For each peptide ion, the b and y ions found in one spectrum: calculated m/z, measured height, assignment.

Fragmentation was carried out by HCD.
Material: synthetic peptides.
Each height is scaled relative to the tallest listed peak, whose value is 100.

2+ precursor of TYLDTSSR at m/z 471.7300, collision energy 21
265.1183|44 "b2"
339.6745|3 "y6²⁺"
349.1830|3 "y3"
378.2024|6 "b3"
421.2061|4 "y7²⁺"
450.2307|10 "y4"
493.2293|2 "b4"
565.2576|35 "y5"
678.3417|100 "y6"
841.4050|3 "y7"

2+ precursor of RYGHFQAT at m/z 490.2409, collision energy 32
120.0655|10 "y1"
191.1026|6 "y2"
257.6297|30 "b4²⁺"
319.1612|2 "y3"
331.1639|27 "b5²⁺"
377.1932|7 "b3"
395.1932|100 "b6²⁺"
430.7117|29 "b7²⁺"
514.2521|99 "b4"
661.3205|55 "b5"
789.3791|12 "b6"

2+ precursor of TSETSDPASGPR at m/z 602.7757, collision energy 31
175.1190|1 "y1"
189.0870|23 "b2"
272.1717|2 "y2"
292.6612|8 "y6²⁺"
318.1296|12 "b3"
329.1932|8 "y3"
416.2252|7 "y4"
419.1772|6 "b4"
487.2623|4 "y5"
508.7358|1 "y10²⁺"
584.3151|100 "y6"
621.2362|3 "b6"
699.3420|20 "y7"
786.3741|40 "y8"
887.4218|50 "y9"
1016.4644|25 "y10"
1103.4963|4 "y11"

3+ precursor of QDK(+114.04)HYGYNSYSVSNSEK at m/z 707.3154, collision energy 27
147.1128|4 "y1"
244.0928|3 "b2"
276.1554|2 "y2"
363.1874|3 "y3"
477.2303|7 "y4"
503.7225|2 "b7²⁺"
557.7542|2 "y10²⁺"
560.7440|6 "b8²⁺"
564.2624|36 "y5"
604.2599|6 "b9²⁺"
623.2896|3 "b4"
639.2858|2 "y11²⁺"
663.3308|30 "y6"
685.7916|3 "b10²⁺"
729.3077|4 "b11²⁺"
749.3282|3 "y13²⁺"
750.3629|100 "y7"
786.3529|2 "b5"
817.8577|3 "y14²⁺"
843.3744|3 "b6"
913.4261|37 "y8"
938.9266|9 "y15²⁺"
996.4401|4 "y16²⁺"
1000.4582|29 "y9"
1006.4377|4 "b7"
1114.5011|12 "y10"
1277.5645|2 "y11"
1334.5859|4 "y12"

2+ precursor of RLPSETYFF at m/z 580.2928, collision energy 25
166.0863|32 "y1"
270.1924|3 "b2"
313.1547|39 "y2"
342.6874|3 "b6²⁺"
424.2191|4 "b7²⁺"
476.2180|1 "y3"
497.7533|8 "b8²⁺"
583.3198|5 "b5"
684.3675|24 "b6"
847.4308|100 "b7"
890.3931|2 "y7"
994.4993|47 "b8"